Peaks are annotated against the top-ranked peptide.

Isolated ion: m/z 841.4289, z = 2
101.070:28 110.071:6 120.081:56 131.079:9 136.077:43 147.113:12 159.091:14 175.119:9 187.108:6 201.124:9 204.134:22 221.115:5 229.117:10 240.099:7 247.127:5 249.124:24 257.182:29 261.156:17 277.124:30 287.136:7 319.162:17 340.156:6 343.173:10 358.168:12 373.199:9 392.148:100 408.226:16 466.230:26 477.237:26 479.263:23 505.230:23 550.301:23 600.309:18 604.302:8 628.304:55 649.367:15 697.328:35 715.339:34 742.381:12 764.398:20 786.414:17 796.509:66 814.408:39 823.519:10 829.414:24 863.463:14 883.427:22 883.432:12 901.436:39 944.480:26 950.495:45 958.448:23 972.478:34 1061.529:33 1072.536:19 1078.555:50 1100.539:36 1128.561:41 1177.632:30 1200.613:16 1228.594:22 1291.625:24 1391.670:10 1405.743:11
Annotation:
- y1 +K, 147.113
- y2 +N, 261.156
- y3 +F, 408.226
- y4 +A, 479.263
- y5 +A, 550.301
- y6 +V, 649.367
- y7 +D, 764.398
- y8 +V, 863.463
- y9 +S, 950.495
- y10 +Q, 1078.555
- y11 +V, 1177.632
- y13 +DL, 1405.743
- b2 +FE, 277.124
- b3 +D, 392.148
- b4 +L, 505.230
- b5 +V, 604.302
- y10-NH3, 1061.529
- b6-NH3, 715.339
- b8-NH3, 901.436
- a2, 249.124
- a4, 477.237
- internal SV, 187.108
- internal DL-CO, 201.124
- internal DL, 229.117
- immonium Q, 101.070
- immonium F, 120.081
Top candidate: FEDLVQSVDVAAFNK
Est. probability: 0.99
Close rivals: none in contention
Mods: none
Formula: C76H116N18O25
Calculated monoisotopic mass: 1680.8359 Da
Mass error: +4.4 ppm
Share of listed intensity explained: 47%
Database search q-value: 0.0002
Likely co-fragmented peptide: RADEGVSVSAQQYGLESLYFDGK, 3+, precursor 840.41. Ions: y2 204.134, y3 319.162, b3 343.173, y4 466.230, b6 628.304, y6 742.381, b8 814.408, y7 829.414, b10 972.478, b11 1100.539, y10 1128.561, b12 1228.594, y11 1291.625

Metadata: Taxonomy: Acipenser baerii. Comparative proteomic study of eggs and ovarian fluid collected from the same five hormonally stimulated Siberian sturgeon females in the spawning season. The aim was to characterise the protein composition of both materials and identify differentially abundant proteins and their functions. Protease for the digest: trypsin. Instrument for these spectra: Orbitrap Exploris 480.